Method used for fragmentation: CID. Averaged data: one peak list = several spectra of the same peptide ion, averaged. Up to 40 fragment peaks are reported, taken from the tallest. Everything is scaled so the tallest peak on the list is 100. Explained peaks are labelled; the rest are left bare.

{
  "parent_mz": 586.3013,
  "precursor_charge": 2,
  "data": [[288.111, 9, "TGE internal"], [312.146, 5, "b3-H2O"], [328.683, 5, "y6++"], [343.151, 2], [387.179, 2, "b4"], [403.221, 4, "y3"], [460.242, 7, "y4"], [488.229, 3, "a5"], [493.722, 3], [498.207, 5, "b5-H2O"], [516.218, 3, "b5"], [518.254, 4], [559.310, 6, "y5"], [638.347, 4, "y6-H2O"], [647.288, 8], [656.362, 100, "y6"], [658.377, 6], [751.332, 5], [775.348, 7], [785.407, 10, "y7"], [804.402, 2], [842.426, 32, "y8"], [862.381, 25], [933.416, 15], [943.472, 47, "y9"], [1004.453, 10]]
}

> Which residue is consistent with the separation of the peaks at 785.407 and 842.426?
Gap 57.019: glycine (G), residue mass 57.021.

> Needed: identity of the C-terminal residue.
R = arginine.

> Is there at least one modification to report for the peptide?
Negative.

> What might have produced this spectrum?
EVTGEPVGEVR [firm, 99%]

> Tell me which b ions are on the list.
b4 and b5.

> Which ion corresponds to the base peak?
The m/z 656.362 peak is y6, meaning the last 6 residues (PVGEVR), charge 1+.